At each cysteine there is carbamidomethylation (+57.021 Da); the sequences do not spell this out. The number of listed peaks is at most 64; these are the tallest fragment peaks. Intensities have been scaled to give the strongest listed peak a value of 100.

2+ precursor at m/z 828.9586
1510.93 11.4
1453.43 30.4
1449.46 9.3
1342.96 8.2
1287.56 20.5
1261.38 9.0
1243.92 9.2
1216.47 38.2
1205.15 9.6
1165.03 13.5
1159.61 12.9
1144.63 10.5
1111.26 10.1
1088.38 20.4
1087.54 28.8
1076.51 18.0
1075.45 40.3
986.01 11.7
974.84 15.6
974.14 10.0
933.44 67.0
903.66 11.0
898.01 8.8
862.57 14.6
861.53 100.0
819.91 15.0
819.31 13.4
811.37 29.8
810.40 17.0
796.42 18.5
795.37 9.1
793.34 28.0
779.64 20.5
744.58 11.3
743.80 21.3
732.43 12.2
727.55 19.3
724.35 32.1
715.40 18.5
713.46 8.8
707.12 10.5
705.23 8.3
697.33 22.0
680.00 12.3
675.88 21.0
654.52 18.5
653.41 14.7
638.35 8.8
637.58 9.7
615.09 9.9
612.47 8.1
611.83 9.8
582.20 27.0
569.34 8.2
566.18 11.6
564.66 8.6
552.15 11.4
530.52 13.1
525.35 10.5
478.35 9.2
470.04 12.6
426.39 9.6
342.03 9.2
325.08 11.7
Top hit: VAGAAAELLHAASQYGK
Confidence in the match: 99%
PTMs: none; Formula: C73H117N21O23; Bonds covered: 12 of 16; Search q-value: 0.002; From protein: Expressed protein (LOC_Os03g11220, Q10Q42); Species: Oryza sativa; Order not fixed by the main ion series: S13-Y15, G16-K17
Peak labels:
1510.93 11.4 <n/a>
1453.43 30.4 <b15>
1449.46 9.3 <n/a>
1342.96 8.2 <n/a>
1287.56 20.5 <y12>
1261.38 9.0 <n/a>
1243.92 9.2 <n/a>
1216.47 38.2 <y11>
1205.15 9.6 <n/a>
1165.03 13.5 <n/a>
1159.61 12.9 <n/a>
1144.63 10.5 <b13-H2O>
1111.26 10.1 <n/a>
1088.38 20.4 <y10 13C>
1087.54 28.8 <y10>
1076.51 18.0 <b12 13C>
1075.45 40.3 <b12>
986.01 11.7 <n/a>
974.84 15.6 <n/a>
974.14 10.0 <n/a>
933.44 67.0 <b10>
903.66 11.0 <n/a>
898.01 8.8 <n/a>
862.57 14.6 <y8 13C>
861.53 100.0 <y8>
819.91 15.0 <precursor-H2O++>
819.31 13.4 <n/a>
811.37 29.8 <n/a>
810.40 17.0 <n/a>
796.42 18.5 <b9>
795.37 9.1 <n/a>
793.34 28.0 <n/a>
779.64 20.5 <y16++>
744.58 11.3 <n/a>
743.80 21.3 <y15++>
732.43 12.2 <n/a>
727.55 19.3 <n/a>
724.35 32.1 <y7>
715.40 18.5 <y14++>
713.46 8.8 <n/a>
707.12 10.5 <n/a>
705.23 8.3 <n/a>
697.33 22.0 <n/a>
680.00 12.3 <y13++>
675.88 21.0 <n/a>
654.52 18.5 <n/a>
653.41 14.7 <y6>
638.35 8.8 <n/a>
637.58 9.7 <n/a>
615.09 9.9 <n/a>
612.47 8.1 <n/a>
611.83 9.8 <n/a>
582.20 27.0 <y5>
569.34 8.2 <n/a>
566.18 11.6 <n/a>
564.66 8.6 <n/a>
552.15 11.4 <b7-H2O>
530.52 13.1 <n/a>
525.35 10.5 <n/a>
478.35 9.2 <n/a>
470.04 12.6 <n/a>
426.39 9.6 <n/a>
342.03 9.2 <a5>
325.08 11.7 <n/a>

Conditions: The sample was obtained from Oryza sativa. Proteolysis: trypsin. The spectra were recorded on LTQ Orbitrap. MS2 resolution: low (0.5 m/z tolerance).